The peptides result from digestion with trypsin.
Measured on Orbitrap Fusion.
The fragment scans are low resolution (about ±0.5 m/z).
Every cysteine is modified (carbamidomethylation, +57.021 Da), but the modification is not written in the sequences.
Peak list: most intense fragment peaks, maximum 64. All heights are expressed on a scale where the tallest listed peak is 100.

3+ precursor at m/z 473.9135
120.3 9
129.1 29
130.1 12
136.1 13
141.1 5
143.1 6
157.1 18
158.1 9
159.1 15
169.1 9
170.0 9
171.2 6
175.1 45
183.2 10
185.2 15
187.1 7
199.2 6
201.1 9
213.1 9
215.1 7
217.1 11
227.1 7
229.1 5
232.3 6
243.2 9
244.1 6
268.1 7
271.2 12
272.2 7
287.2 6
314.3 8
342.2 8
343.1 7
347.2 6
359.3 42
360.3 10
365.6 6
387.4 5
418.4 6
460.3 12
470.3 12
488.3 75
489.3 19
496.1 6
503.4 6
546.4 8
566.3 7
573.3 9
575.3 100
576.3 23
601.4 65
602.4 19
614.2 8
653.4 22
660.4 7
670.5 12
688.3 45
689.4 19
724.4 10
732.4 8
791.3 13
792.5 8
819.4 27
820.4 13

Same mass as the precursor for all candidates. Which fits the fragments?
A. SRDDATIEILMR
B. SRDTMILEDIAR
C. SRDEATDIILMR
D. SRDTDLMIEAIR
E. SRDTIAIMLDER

The answer is D, SRDTDLMIEAIR.

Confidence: 99%
Ion assignments:
175.1 → y_1+
227.1 → b_2-NH3+
271.2 → y_2-NH3+
342.2 → y_3-NH3+ or b_3-NH3+
359.3 → y_3+
360.3 → y_3+ isotope
460.3 → b_4+
470.3 → y_4-H2O+
488.3 → y_4+
489.3 → y_4+ isotope
575.3 → b_5+
576.3 → b_5+ isotope
601.4 → y_5+
602.4 → y_5+ isotope
688.3 → b_6+
689.4 → b_6+ isotope
732.4 → y_6+
819.4 → b_7+
820.4 → b_7+ isotope